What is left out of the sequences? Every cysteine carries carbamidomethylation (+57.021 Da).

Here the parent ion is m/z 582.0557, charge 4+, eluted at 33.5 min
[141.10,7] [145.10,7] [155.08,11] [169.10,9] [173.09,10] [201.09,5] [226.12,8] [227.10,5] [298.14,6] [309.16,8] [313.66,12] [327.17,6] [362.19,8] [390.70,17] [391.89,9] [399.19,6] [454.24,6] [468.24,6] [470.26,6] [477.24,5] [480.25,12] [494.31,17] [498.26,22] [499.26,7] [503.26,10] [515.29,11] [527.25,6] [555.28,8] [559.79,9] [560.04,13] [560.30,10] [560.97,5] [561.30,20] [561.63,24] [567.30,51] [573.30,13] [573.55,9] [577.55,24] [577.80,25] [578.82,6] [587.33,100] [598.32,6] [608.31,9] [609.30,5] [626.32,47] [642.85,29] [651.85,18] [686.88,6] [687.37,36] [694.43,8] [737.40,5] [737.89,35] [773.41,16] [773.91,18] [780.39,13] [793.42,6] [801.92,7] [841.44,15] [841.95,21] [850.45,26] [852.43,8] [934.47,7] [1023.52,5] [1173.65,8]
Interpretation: APETVQPGATAQ[Deamidated]PASSHSLPHIK [95%]
Modified residues: deamidation on Q12; Calculated mass: 2324.1761 Da; Error: +7.6 ppm; From protein: SHC-transforming protein 4 (SHC4, Q6S5L8); Taxon: Homo sapiens; Stretches of unproven order: A1-P2, P13-H17, S18-L19, P20-K23
Fragment assignments: [(141.10, "a2"), (145.10, "internal AT-28"), (155.08, "internal PG"), (169.10, "b2"), (173.09, "internal AT"), (201.09, "internal AQ[Deamidated]"), (226.12, "internal QP"), (227.10, "internal PE"), (298.14, "b3"), (327.17, "internal PGAT"), (391.89, "y11^3"), (399.19, "b4"), (470.26, "a5"), (480.25, "b5-18"), (494.31, "y4"), (498.26, "b5"), (527.25, "internal PGATAQ[Deamidated]"), (555.28, "internal PETVQ"), (567.30, "y17^3"), (577.55, "precursor-18^4"), (577.80, "precursor-17^4"), (587.33, "y11^2"), (608.31, "b6-18"), (609.30, "b6-17"), (626.32, "b6"), (642.85, "y12-18^2"), (651.85, "y12^2"), (687.37, "y13^2"), (694.43, "y6"), (737.89, "y14^2"), (773.41, "y15^2"), (773.91, "y15^2 M+1"), (780.39, "b8"), (801.92, "y16^2"), (841.44, "y17-18^2"), (841.95, "y17-18^2 M+1"), (850.45, "y17^2"), (934.47, "b10-18"), (1023.52, "b11"), (1173.65, "y11")]

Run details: Taxon: Homo sapiens. Proteolysis: trypsin. MS/MS fragmentation: HCD.